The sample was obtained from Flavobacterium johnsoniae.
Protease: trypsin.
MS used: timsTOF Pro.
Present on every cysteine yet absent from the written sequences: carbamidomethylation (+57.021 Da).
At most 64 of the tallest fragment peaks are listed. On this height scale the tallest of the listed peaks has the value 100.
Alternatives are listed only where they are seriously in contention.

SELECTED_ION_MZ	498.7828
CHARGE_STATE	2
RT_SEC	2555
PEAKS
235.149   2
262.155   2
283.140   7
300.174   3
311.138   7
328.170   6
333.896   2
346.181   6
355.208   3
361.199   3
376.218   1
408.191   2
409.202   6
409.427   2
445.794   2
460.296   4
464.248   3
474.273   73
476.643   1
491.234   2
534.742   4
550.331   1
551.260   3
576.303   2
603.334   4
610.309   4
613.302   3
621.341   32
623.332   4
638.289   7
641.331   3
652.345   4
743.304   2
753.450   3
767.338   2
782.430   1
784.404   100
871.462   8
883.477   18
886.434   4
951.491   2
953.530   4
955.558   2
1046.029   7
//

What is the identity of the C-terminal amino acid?
Lysine [K].

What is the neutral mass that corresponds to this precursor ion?
995.551 Da, where the mass equals 2 times (m/z − 1.00728).

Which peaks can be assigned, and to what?
474.27 y4; 621.34 y5 +F; 784.40 y6 +Y; 883.48 y7 +V; 376.22 b3 +LVY; 311.14 internal YF; 328.17 internal PMV; 408.19 internal YFP

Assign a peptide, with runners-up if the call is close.
LVYFPMVK
Assignment confidence: 99%
Not ruled out: none found

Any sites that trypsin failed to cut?
No, none.

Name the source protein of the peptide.
DUF5703 domain-containing protein (BKM63_19825, A0A1J7CF85), residues 387 to 394.

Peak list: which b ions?
b3.